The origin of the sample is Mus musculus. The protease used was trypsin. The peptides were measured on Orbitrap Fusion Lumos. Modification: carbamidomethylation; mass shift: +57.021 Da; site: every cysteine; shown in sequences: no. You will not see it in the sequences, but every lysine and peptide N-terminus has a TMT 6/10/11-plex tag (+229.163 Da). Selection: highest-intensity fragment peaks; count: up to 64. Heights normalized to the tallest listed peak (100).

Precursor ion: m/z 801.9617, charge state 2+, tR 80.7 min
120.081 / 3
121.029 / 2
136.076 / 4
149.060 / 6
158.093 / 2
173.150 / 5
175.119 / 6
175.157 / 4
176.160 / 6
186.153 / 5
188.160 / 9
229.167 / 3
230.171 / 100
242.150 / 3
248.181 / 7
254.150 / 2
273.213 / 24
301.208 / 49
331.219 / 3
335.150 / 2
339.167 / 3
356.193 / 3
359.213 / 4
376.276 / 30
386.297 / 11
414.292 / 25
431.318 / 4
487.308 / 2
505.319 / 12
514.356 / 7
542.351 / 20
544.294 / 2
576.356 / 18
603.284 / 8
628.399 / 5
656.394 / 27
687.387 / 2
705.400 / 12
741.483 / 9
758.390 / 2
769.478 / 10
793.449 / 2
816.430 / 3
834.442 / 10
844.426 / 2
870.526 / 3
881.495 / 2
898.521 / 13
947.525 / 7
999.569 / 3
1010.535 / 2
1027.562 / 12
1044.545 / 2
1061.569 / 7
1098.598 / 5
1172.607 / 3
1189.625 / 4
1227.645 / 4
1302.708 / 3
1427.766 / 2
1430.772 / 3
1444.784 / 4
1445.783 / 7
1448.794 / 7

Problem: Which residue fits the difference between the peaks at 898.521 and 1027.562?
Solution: Here the gap is 129.041, a match for glutamate (E) with its residue mass of 129.043.

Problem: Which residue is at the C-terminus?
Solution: Lysine, i.e. K.

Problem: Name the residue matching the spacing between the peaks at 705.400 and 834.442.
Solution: Gap of 129.042 observed, consistent with residue mass 129.043 for glutamate (E).

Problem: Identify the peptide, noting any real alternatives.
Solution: ALQNLEEAEK
Certainty: almost certain, 99%

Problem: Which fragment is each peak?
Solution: 230.17 is intact tag, 242.15 is int. LQ, 273.21 is a1, 301.21 is b1, 356.19 is int. LQN, 376.28 is y1, 386.30 is a2, 414.29 is b2, 487.31 is y2-H2O, 505.32 is y2, 514.36 is a3, 542.35 is b3, 576.36 is y3, 628.40 is a4, 656.39 is b4, 687.39 is y4-H2O, 705.40 is y4, 741.48 is a5, 769.48 is b5, 793.45 is parent-NH3++, 816.43 is y5-H2O, 834.44 is y5, 870.53 is a6, 881.50 is b6-NH3, 898.52 is b6, 947.53 is y6, 999.57 is a7, 1010.54 is b7-NH3, 1027.56 is b7, 1044.55 is y7-NH3, 1061.57 is y7, 1098.60 is b8, 1172.61 is y8-NH3, 1189.63 is y8, 1227.65 is b9, 1302.71 is y9